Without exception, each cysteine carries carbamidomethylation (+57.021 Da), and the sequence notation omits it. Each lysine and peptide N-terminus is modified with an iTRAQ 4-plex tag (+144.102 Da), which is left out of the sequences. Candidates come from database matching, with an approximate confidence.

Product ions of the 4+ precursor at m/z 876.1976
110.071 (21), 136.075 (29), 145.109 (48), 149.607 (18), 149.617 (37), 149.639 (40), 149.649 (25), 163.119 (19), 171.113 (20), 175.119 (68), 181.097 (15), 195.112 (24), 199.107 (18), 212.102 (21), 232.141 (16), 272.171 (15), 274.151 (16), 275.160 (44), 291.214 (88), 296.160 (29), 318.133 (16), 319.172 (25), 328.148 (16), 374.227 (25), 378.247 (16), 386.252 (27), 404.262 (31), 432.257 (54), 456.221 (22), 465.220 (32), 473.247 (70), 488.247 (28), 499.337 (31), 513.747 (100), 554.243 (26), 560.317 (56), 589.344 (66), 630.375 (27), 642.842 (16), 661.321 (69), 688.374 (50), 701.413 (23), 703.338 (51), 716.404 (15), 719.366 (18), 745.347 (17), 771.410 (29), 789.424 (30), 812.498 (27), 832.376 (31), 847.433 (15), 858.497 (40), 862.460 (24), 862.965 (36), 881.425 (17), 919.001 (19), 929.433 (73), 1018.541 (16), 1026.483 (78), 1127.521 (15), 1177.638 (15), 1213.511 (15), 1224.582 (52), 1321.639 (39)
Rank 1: SSIQQTPQNRPITQLESQPPTPPETEPNSR (very high)
Elemental formula: C145[13C]3H241N44[15N]O53
Calculated mass: 3500.7617 Da
Precursor mass error: -0.1 ppm
Matched intensity: 63%
Backbone bonds with an ion: 18 of 29
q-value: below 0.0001
Protein: Cytosolic 5'-nucleotidase 1B (Nt5c1b, Q91YE9)
Position in protein: 119-148
Precursor neutral mass: 3500.761 Da
Order not fixed by the main ion series: P7-R10, P11-Q14, E16-Q18, T25-E26, P27-S29
Fragment matches:
175.119 → y1
473.247 → y4
703.338 → y6
832.376 → y7
929.433 → y8
465.220 → y8^2+
1026.483 → y9
513.747 → y9^2+
1127.521 → y10
1224.582 → y11
1321.639 → y12
661.321 → y12^2+
232.141 → b1
319.172 → b2
432.257 → b3
560.317 → b4
688.374 → b5
789.424 → b6
642.842 → b10^2+
862.460 → b14^2+
919.001 → b15^2+
456.221 → y4-NH3
881.425 → y16-NH3^2+
771.410 → b6-H2O
1018.541 → b17-NH3^2+
404.262 → a3
171.113 → int. TP-CO
181.097 → int. TP-H2O
195.112 → int. PP
199.107 → int. TP
212.102 → int. PN
296.160 → int. PPT
328.148 → int. PET
554.243 → int. PPETE
145.109 → tag ion
862.965 → b14^2+ isotope

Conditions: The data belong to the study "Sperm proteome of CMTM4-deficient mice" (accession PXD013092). Sample organism: Mus musculus. Sample conditions: material: sperm; itraq mix: Cmtm4 knockout and wild type. Cleavage enzyme: trypsin. The instrument used was Q Exactive.